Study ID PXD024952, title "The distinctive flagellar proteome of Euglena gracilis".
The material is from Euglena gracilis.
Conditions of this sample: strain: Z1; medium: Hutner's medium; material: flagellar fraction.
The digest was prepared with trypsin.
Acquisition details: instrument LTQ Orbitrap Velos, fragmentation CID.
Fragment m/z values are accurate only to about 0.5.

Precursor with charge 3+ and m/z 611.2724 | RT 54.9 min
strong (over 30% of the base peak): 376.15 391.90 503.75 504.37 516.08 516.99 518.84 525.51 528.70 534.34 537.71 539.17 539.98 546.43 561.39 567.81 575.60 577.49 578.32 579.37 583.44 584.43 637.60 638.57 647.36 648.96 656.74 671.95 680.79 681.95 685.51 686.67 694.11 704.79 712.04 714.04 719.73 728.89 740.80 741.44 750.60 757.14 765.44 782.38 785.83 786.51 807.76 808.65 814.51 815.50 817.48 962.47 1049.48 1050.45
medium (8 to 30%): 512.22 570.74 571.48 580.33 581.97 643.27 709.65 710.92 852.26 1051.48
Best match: VVSWYD(+57.02)NEWGYSNR - speculative, 20%; or VVSWYDNE(+57.02)WGYSNR - speculative, 15%; or other - fair, 65%
Fragment ions for the leading candidate: y3 = 376.15, y4 = 539.17, y6 = 782.38, y10++ = 680.79, y12++ = 817.48, b8 = 1050.45, b10++ = 647.36, b11++ = 728.89, y4 M+1 = 539.98, b8 M+1 = 1051.48